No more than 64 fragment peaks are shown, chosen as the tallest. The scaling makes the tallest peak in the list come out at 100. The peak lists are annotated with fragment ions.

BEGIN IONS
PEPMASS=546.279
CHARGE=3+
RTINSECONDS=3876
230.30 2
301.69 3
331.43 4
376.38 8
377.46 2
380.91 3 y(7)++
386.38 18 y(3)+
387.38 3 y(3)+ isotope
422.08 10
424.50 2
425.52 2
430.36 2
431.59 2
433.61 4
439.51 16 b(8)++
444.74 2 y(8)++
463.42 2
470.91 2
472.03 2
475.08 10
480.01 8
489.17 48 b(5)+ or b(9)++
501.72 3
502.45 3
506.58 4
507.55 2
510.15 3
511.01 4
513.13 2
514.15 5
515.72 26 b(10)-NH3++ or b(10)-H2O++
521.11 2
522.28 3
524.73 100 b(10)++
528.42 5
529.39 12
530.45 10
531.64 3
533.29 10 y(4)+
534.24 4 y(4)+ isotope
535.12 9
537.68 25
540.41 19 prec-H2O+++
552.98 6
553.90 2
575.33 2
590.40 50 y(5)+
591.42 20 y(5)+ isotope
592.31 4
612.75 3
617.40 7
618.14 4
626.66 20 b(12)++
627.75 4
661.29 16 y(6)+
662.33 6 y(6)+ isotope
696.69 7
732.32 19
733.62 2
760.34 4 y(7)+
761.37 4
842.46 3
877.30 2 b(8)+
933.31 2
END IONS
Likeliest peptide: SSASRPYQVAGFPNR
ID confidence: firm, 99%
Molecular formula: C71H109N23O22; Calculated mass: 1635.8118 Da; Bonds covered: 6 of 14; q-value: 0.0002; From protein: Cell adhesion molecule-related/down-regulated by oncogenes (Cdon, Q32MD9); Species: Mus musculus; Measured neutral mass: 1635.815 Da; Order not shown by the fragments: S1-Y7, P13-R15

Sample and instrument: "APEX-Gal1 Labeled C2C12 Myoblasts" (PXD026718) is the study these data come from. Species: Mus musculus. The sample: strain: C2C12; material: myoblast cells; treatment: APEX-galectin-1 proximity labeling; extract: streptavidin enrichment of biotinylated proteins. The proteins had been digested by trypsin. The peptide ions were fragmented by CID; the mass spectrometer was Orbitrap Fusion. Fragment m/z values are accurate only to about 0.5.